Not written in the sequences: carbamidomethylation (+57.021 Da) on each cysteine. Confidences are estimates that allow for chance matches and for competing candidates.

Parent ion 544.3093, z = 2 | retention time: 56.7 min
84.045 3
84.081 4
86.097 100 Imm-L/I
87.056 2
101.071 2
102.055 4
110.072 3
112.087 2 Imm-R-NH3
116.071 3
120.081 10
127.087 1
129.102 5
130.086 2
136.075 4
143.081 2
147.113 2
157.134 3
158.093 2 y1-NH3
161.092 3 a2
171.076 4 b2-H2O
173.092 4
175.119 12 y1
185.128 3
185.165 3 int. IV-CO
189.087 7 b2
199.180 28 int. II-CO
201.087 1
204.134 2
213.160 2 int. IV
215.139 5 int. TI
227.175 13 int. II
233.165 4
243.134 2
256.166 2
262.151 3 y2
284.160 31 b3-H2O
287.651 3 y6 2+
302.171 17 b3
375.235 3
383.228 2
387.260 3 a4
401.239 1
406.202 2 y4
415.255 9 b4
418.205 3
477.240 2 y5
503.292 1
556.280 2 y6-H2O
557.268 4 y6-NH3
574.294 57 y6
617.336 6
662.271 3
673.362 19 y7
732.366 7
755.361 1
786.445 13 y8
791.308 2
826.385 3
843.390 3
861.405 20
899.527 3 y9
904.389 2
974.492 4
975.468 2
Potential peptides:
#1 STIIVPAGSSR	99%
Mods: none
Mass error: +0.7 ppm
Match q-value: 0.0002
Measured neutral mass: 1086.604 Da
Residues the ladder does not order: S1-T2, G8-S9

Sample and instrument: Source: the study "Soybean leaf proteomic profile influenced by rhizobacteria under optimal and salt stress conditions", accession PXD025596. Derived from Glycine max. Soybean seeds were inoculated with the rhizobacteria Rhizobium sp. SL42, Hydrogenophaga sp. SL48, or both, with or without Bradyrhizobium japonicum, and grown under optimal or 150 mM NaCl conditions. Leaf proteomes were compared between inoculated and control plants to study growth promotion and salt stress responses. Conditions of this sample: material: leaf; setting: growth chamber, vermiculite; time: 28 days after planting. Digestion was done with trypsin. MS used: Q Exactive HF.